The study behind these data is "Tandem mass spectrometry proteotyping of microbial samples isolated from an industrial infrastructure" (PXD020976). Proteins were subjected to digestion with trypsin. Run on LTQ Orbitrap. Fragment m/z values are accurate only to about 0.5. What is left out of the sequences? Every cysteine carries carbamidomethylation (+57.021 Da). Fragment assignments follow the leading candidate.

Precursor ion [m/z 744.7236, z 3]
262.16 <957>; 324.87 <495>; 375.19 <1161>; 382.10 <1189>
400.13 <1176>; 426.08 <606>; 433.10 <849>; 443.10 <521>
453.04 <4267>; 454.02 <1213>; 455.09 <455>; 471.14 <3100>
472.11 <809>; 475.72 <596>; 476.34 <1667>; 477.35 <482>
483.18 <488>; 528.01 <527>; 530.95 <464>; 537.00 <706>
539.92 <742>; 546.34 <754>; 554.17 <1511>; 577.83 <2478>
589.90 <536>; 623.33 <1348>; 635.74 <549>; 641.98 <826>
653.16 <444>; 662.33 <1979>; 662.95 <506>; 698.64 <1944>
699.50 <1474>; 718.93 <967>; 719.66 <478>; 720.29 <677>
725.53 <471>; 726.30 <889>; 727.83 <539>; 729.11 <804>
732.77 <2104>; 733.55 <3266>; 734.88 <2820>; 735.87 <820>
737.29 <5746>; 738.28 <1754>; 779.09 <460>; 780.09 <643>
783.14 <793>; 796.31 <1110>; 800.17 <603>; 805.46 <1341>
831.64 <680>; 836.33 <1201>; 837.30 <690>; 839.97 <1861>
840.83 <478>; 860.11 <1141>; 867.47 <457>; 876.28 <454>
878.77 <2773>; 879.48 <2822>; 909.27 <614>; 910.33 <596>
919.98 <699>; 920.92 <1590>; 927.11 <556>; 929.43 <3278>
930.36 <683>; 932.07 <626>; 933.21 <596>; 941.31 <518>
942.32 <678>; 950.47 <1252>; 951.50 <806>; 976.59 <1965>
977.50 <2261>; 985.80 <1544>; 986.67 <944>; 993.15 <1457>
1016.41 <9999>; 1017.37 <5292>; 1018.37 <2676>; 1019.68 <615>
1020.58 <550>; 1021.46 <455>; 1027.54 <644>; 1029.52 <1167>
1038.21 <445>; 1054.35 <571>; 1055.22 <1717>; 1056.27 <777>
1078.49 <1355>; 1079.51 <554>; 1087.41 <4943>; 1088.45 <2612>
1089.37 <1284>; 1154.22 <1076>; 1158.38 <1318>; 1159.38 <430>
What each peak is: 262.16 y2 +SR, 375.19 y3 +L, 476.34 y4 +T, 623.33 y5 +F, 737.29 y6 +N, 836.33 y7 +V, 950.47 y8 +N, 1078.49 y9 +Q, 718.93 y12++ +MQV, 839.97 y14++ +NQ, 932.07 y16++ +LA, 483.18 b5, 554.17 b6 +A, 796.31 b8 +NQ, 577.83 b11++ +MQV, 641.98 b12++ +Q, 698.64 b13++ +N, 805.46 b15++ +VN, 878.77 b16++ +F, 929.43 b17++ +T, 985.80 b18++ +L, 1029.52 b19++ +S, 720.29 y6-NH3, 477.35 y4 isotope, 738.28 y6 isotope, 837.30 y7 isotope, 951.50 y8 isotope, 1079.51 y9 isotope
Matches:
  LAGQLANQMQVQNVNFTLSR (confident)
Modifications: none
Calculated monoisotopic mass: 2231.1481 Da
Share of listed intensity explained: 31%